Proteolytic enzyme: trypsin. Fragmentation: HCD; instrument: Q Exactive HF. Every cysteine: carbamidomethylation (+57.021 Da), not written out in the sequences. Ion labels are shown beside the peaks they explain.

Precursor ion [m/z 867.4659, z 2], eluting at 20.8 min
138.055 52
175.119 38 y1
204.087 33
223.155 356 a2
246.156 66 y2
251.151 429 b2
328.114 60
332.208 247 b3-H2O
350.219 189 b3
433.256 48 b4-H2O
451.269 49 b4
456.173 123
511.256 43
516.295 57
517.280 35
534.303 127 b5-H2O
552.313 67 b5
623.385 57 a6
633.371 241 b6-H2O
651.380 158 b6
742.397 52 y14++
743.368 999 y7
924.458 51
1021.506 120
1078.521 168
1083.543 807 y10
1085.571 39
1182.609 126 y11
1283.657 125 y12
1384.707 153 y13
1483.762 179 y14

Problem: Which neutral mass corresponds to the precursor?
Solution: (m/z − 1.00728) × 2 = 1732.917 Da.

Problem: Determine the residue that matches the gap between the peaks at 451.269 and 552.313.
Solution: Observed difference: 101.044. Matching residue: threonine (T). Residue mass: 101.048.

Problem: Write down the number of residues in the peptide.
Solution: Number of residues: 16.

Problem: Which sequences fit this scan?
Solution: HLVTTVPKDPEAAEAR (99%)